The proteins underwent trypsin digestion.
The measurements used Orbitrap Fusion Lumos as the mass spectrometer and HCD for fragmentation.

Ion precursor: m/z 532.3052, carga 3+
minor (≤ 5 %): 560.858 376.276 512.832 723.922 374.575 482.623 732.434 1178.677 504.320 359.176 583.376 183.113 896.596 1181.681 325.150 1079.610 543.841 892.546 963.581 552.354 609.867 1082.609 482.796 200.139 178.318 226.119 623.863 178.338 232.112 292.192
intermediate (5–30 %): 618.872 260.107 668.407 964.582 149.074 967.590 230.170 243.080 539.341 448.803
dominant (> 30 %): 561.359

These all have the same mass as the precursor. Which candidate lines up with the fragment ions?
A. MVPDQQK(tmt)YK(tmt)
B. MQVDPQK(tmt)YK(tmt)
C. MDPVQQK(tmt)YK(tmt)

B (MQVDPQK(tmt)YK(tmt)). Matched b and y ions: 6 for A, 11 for B and 6 for C.

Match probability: 99%
Fragment matches: 376.276 is y1, 539.341 is y2, 896.596 is y3, 448.803 is y3^2, 512.832 is y4^2, 561.359 is y5^2, 618.872 is y6^2, 668.407 is y7^2, 732.434 is y8^2, 260.107 is b2, 359.176 is b3, 504.320 is y4-NH3^2, 609.867 is y6-H2O^2, 723.922 is y8-NH3^2, 243.080 is b2-NH3, 232.112 is a2, 226.119 is int(PQ), 583.376 is int(PQK(tmt)), 230.170 is tag ion